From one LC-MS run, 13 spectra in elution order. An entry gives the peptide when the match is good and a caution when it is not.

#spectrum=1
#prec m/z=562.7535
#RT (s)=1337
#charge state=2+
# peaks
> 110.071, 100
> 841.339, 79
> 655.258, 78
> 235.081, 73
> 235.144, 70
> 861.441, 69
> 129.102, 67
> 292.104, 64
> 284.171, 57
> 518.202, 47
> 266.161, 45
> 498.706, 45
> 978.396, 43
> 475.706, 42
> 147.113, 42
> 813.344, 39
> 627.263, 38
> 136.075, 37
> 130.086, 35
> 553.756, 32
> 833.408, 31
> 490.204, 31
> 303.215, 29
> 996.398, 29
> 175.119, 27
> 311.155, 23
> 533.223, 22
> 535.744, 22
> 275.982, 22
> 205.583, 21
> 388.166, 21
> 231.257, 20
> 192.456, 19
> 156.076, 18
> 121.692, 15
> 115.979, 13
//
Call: HN[-17.0265]GPEHWHK - moderate, 75%
Fragment ions:
y1 147.113
y2 284.171
y6 833.408
b2 235.081
b3 292.104
b5 518.202
b6 655.258
b7 841.339
b8 978.396
y1-H2O 129.102
y1-NH3 130.086
y2-H2O 266.161
a5 490.204
a6 627.263
a7 813.344
p-H2O^2 553.756
H immonium 110.071

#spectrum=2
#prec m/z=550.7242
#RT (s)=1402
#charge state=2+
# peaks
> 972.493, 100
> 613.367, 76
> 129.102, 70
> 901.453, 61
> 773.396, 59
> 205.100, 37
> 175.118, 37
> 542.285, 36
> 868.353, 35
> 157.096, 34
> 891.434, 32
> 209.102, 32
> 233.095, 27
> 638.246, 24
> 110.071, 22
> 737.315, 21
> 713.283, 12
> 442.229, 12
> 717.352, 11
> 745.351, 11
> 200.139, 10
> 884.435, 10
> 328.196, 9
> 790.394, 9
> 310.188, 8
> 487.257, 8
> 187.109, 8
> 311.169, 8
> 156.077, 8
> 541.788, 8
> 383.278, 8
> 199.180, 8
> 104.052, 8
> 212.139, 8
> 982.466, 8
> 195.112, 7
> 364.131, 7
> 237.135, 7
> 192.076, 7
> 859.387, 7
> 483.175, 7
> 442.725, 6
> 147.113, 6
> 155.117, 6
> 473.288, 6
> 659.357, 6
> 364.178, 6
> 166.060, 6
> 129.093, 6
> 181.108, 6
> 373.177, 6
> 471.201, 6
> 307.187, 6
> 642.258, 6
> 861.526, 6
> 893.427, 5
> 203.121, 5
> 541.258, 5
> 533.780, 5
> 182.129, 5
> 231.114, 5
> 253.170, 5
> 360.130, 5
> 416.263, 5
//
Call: TMMVNC[+57.0215]HAH - strong, 85%
Modifications: carbamidomethylation on C6; Calculated monoisotopic mass: 1099.4361 Da; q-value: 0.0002; Protein: Retinol dehydrogenase 10 (RDH10, Q8IZV5); Organism: Homo sapiens; Termini: one end was not made by the enzyme
Fragment ions:
y1 156.077
y5 638.246
y6 737.315
y7 868.353
b2 233.095
y2-H2O 209.102
a2 205.100
M immonium 104.052
H immonium 110.071

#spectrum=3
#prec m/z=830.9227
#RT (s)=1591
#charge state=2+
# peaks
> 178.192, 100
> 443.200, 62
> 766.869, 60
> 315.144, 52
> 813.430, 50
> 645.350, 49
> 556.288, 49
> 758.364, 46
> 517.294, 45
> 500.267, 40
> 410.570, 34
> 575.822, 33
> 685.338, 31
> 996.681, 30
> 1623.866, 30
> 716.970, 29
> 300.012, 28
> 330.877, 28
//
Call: NEIC[+57.0215]QLEKQLEQK as its M+1 isotope - very weak, 35%
Fragment ions:
y4 517.294
y5 645.350
b6 758.364
y4-NH3 500.267

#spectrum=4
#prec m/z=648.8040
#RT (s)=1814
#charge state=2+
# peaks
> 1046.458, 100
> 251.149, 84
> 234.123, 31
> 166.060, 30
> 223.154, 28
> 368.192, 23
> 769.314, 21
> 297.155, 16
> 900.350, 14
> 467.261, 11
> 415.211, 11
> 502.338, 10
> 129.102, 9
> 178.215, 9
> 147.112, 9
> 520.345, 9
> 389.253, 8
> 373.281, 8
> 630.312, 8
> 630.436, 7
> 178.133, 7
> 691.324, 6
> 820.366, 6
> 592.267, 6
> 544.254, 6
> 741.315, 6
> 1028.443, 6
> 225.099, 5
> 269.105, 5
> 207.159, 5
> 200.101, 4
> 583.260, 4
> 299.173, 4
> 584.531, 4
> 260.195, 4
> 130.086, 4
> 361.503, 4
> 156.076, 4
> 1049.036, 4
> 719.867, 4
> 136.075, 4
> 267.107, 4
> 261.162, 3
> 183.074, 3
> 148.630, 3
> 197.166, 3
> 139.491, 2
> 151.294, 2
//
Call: LHPEEFEHMK - very strong, 99%
Modifications: none; Calculated monoisotopic mass: 1295.5969 Da; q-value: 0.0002; Protein: Reticulocalbin-1 (RCN1, Q15293); Organism: Homo sapiens; Termini: one end was not made by the enzyme
Fragment ions:
y1 147.112
y3 415.211
y4 544.254
y5 691.324
y6 820.366
y8 1046.458
y9^2 592.267
b2 251.149
y1-H2O 129.102
y1-NH3 130.086
y8-H2O 1028.443
y9-H2O^2 583.260
a2 223.154
int. EH 267.107
int. HM 269.105
int. PEEFEH 769.314

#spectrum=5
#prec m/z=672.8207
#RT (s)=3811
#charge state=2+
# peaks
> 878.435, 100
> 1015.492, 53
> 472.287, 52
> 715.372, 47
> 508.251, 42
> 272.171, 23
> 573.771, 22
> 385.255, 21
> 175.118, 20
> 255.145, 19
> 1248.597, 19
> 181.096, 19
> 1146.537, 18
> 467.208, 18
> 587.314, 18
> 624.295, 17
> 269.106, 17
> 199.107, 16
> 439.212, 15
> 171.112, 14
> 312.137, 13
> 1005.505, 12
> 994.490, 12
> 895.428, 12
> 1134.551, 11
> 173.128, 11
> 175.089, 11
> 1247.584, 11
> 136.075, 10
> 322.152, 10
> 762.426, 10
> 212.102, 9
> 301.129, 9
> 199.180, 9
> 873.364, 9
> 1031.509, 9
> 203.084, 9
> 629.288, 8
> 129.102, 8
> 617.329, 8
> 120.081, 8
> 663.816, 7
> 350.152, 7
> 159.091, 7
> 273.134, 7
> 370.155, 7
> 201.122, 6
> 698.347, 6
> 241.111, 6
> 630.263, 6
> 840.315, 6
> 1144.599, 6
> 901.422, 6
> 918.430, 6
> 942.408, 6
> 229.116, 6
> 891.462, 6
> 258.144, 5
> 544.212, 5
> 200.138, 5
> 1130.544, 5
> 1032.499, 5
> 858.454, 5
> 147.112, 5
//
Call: PTMHYQDSLPR - very strong, 99%
Modifications: none; Calculated monoisotopic mass: 1343.6292 Da; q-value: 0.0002; Protein: Carnitine O-palmitoyltransferase 2, mitochondrial (CPT2, P23786); Organism: Homo sapiens; Termini: one end was not made by the enzyme
Fragment ions:
y1 175.118
y2 272.171
y3 385.255
y4 472.287
y5 587.314
y6 715.372
y7 878.435
y8 1015.492
y8^2 508.251
y9 1146.537
y9^2 573.771
y10 1247.584
y10^2 624.295
b2 199.107
b4 467.208
b5 630.263
y2-NH3 255.145
y6-NH3 698.347
b2-H2O 181.096
b3-H2O 312.137
a2 171.112
a4 439.212
p-H2O^2 663.816
int. SL-CO 173.128
int. SL 201.122
int. MH-CO 241.111
int. MH 269.106
int. HY-CO 273.134
int. HY 301.129
int. TMH 370.155
int. HYQD 544.212
Y immonium 136.075

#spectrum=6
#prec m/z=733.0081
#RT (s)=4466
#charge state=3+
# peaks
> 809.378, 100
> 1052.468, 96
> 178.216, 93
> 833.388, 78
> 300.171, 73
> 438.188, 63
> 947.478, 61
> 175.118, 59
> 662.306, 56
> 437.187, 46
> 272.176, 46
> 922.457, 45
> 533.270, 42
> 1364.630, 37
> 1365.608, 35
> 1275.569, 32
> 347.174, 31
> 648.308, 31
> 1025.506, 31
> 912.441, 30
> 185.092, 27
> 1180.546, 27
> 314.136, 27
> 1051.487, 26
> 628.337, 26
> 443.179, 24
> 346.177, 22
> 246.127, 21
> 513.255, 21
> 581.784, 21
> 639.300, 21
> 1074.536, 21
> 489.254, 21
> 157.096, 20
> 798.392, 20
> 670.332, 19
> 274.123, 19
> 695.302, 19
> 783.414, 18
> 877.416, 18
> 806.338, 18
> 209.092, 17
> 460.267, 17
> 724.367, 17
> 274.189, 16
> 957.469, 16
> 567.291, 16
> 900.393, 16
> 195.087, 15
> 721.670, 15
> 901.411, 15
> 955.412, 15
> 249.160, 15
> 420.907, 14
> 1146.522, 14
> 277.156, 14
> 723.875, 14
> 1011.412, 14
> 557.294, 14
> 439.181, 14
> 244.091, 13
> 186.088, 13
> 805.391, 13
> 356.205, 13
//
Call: GHPDLQGQP[+15.9949]AEEIFESVGDR - moderate, 75%
Fragment ions:
y1 175.118
y5 533.270
y6 662.306
y7 809.378
y8 922.457
y9 1051.487
y10 1180.546
y12 1364.630
b2 195.087
b6 648.308
b8 833.388
b11 1146.522
b12 1275.569
a8 805.391
int. P[+15.9949]AE 314.136
int. P[+15.9949]AEE 443.179

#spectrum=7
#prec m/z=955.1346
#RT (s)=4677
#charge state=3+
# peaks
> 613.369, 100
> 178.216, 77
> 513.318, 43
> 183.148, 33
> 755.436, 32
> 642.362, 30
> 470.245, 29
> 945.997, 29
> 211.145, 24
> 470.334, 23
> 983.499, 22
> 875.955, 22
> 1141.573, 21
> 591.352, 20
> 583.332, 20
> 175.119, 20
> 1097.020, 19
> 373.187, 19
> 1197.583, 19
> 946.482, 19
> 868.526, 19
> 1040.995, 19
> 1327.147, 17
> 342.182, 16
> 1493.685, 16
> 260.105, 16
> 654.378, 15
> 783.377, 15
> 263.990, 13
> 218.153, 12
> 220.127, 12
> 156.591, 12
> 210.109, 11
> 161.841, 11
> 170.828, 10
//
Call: PIMQLAEDGASGSATNSNNHLIEPQIR - strong, 90%
Modifications: none; Calculated monoisotopic mass: 2862.3930 Da; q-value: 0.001; Protein: E3 ubiquitin-protein ligase NEDD4-like (NEDD4L, Q96PU5); Organism: Homo sapiens
Fragment ions:
y1 175.119
y4 513.318
y5 642.362
y6 755.436
y7 868.526
y16^2 875.955
y19^2 983.499
y20^2 1040.995
y23^2 1197.583
y25^2 1327.147
b2 211.145
b3 342.182
b4 470.245
b5 583.332
y18-NH3^2 946.482
y21-NH3^2 1097.020
a2 183.148
int. MQ 260.105

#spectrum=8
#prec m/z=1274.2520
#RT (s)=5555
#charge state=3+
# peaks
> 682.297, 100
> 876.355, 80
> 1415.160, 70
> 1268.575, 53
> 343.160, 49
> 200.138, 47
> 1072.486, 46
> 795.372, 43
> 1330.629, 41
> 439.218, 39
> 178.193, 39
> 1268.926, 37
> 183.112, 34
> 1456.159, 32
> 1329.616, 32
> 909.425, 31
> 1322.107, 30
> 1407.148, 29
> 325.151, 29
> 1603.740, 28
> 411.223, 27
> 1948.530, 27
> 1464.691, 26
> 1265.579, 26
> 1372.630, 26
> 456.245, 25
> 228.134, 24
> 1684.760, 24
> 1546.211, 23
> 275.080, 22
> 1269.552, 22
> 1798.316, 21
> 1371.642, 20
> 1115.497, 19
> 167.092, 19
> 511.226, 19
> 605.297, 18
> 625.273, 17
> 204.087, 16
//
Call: QVDLC[+57.0215]NYVSVNGATAHPH[+57.0215]IENDGTVYNIGNC[+57.0215]FGK - very weak, 15%; QVDLC[+57.0215]NYVSVNGATAH[+57.0215]PHIENDGTVYNIGNC[+57.0215]FGK - very weak, 15%
Localization is not certain.
Fragment ions, assuming the first:
y4 511.226
y5 625.273
y6 682.297
y7 795.372
y8 909.425
y9 1072.486
y12 1329.616
y24^2 1322.107
y25^2 1371.642
y26^2 1415.160
y27^2 1464.691
y28^2 1546.211
b2 228.134
b3 343.160
b4 456.245
y27-NH3^2 1456.159
b3-H2O 325.151
b4-NH3 439.218
b7-NH3 876.355
a2 200.138
p-NH3^3 1268.575
int. C[+57.0215]N 275.080
y12 M+1 1330.629

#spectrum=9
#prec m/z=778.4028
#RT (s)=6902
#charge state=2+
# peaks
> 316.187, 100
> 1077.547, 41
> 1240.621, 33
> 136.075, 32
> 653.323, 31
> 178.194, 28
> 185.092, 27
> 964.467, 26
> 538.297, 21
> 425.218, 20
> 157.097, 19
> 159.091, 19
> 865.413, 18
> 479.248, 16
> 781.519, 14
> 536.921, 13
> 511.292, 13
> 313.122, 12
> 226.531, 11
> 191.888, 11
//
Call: SLSHIDPDVLYPSL - very strong, 99%
Modifications: none; Calculated monoisotopic mass: 1554.7930 Da; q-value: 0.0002; Protein: Alpha-1,3/1,6-mannosyltransferase ALG2 (ALG2, Q9H553); Organism: Homo sapiens; Termini: one end was not made by the enzyme
Fragment ions:
y3 316.187
y4 479.248
b4 425.218
b5 538.297
b6 653.323
b8 865.413
b9 964.467
b10 1077.547
b11 1240.621
int. PS-CO 157.097
int. PS 185.092
Y immonium 136.075

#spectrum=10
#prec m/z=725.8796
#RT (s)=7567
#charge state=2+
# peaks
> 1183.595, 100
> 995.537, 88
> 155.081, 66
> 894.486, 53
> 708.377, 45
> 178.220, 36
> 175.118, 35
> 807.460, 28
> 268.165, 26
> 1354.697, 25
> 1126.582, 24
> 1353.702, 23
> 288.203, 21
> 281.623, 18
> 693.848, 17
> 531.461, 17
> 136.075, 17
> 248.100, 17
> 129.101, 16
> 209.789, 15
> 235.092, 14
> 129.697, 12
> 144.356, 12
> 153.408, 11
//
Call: PGLGMTSVFIC[+57.0215]LR - very strong, 99%
Modifications: carbamidomethylation on C11; Calculated monoisotopic mass: 1449.7472 Da; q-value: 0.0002; Protein: All-trans-retinol 13,14-reductase (RETSAT, Q6NUM9); Organism: Homo sapiens
Fragment ions:
y1 175.118
y2 288.203
y5 708.377
y6 807.460
y7 894.486
y8 995.537
y9 1126.582
y10 1183.595
y12 1353.702
b2 155.081
b3 268.165
y12 M+1 1354.697

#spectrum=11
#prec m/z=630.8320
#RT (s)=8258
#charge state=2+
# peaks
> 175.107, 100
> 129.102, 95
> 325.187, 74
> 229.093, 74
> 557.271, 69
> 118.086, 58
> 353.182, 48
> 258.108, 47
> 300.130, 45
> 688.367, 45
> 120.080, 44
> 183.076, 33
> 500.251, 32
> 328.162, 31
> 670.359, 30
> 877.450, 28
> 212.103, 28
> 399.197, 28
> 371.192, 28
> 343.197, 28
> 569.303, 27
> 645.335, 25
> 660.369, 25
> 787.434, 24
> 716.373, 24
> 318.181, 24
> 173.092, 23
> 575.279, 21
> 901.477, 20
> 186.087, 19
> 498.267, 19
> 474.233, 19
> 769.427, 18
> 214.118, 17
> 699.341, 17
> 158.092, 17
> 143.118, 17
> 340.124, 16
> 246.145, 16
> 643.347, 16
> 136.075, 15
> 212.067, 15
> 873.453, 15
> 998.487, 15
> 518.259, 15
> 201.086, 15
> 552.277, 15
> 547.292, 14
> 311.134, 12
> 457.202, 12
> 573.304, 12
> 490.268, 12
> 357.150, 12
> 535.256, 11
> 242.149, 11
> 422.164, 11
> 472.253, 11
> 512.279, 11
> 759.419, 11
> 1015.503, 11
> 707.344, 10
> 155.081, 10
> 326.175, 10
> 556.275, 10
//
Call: EAGLFGLVNNAGV - very strong, 99%
Modifications: none; Calculated monoisotopic mass: 1259.6510 Da; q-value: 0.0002; Protein: Retinol dehydrogenase 5 (RDH5, Q92781); Organism: Homo sapiens; Termini: one end was not made by the enzyme
Fragment ions:
y1 118.086
y2 175.107
y3 246.145
y5 474.233
y6 573.304
b2 201.086
b3 258.108
b4 371.192
b5 518.259
b6 575.279
b7 688.367
b8 787.434
b9 901.477
y5-NH3 457.202
y6-NH3 556.275
y9-NH3 873.453
b2-H2O 183.076
b4-H2O 353.182
b5-H2O 500.251
b6-H2O 557.271
b7-H2O 670.359
b8-H2O 769.427
b10-NH3 998.487
a2 173.092
a4 343.197
a5 490.268
a7 660.369
int. NA-CO 158.092
int. NA 186.087
int. VN 214.118
int. NN 229.093
int. AGL 242.149
int. NNA 300.130
int. GLF 318.181
int. VNN 328.162
int. NNAG 357.150
int. VNNA 399.197
F immonium 120.080

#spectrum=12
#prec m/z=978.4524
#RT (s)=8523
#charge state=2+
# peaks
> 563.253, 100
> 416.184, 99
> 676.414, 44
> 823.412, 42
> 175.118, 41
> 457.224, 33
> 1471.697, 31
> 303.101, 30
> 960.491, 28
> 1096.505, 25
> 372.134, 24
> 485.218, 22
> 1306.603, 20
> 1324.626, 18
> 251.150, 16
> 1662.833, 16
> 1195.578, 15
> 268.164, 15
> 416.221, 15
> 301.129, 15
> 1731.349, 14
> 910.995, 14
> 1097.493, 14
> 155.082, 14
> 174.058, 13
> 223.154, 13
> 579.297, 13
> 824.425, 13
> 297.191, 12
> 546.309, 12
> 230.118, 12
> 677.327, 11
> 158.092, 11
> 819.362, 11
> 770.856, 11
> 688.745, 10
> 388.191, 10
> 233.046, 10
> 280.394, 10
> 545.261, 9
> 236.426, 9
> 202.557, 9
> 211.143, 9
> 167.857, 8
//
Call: C[+57.0215]GPGLFEVGSEPFYHLF - very strong, 99%
Modifications: carbamidomethylation on C1; Calculated monoisotopic mass: 1954.8924 Da; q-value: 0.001; Protein: Retinoid isomerohydrolase (RPE65, Q16518); Organism: Homo sapiens; Termini: one end was not made by the enzyme
Fragment ions:
y3 416.221
y4 579.297
y6 823.412
y9 1096.505
y10 1195.578
y11 1324.626
y12 1471.697
b4 372.134
b5 485.218
y11-H2O 1306.603
a5 457.224
int. PGL 268.164

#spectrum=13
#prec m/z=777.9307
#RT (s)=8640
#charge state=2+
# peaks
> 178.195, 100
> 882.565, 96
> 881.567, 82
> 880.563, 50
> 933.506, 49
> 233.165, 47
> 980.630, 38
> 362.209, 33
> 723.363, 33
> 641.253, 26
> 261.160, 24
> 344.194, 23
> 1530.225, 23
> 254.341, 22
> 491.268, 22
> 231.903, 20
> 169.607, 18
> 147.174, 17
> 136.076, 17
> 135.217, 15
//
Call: LFTFLPLPEIDHI - strong, 90%
Modifications: none; Calculated monoisotopic mass: 1553.8494 Da; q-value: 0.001; Protein: Tyrosine--tRNA ligase, mitochondrial (YARS2, Q9Y2Z4); Organism: Homo sapiens; Termini: one end was not made by the enzyme
Fragment ions:
y6 723.363
y8 933.506
b2 261.160
b3 362.209
b3-H2O 344.194
b4-H2O 491.268
a2 233.165

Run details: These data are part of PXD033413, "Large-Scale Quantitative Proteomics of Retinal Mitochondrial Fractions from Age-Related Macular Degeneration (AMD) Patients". Sample species: Homo sapiens. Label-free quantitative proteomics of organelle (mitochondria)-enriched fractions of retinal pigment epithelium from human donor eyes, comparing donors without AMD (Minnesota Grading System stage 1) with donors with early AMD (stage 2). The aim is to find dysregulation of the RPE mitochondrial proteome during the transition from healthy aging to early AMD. Sample conditions: material: retinal pigment epithelium, organelle-enriched fraction; clinical group: early AMD (Minnesota Grading System stage 2). Proteins were cut into peptides with trypsin. The mass spectrometer was Orbitrap Fusion Lumos.